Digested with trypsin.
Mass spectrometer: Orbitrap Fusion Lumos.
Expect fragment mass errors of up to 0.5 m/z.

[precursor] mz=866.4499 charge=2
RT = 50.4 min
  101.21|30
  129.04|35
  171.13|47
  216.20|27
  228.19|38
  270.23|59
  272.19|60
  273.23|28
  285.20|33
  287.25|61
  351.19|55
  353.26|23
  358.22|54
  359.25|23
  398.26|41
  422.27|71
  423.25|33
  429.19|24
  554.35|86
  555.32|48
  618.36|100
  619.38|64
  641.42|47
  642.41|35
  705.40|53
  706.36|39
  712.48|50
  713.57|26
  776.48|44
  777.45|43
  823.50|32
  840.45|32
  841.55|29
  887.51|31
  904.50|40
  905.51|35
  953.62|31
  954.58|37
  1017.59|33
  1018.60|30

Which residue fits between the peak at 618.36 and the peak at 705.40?
Taking the difference yields 87.04, in agreement with serine (S), residue mass 87.03.

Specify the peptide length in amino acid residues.
It contains 17 residues.

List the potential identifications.
LGVQSTEIQASPVAGM[Oxidation]K
Estimated confidence: high, 99%
Runners-up: nothing close

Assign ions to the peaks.
y1-H2O: 129.04
b2: 171.13
b3: 270.23
y3: 351.19
b4: 398.26
y4: 422.27
y6: 618.36
y7: 705.40
y8: 776.48
y9: 904.50
y10: 1017.59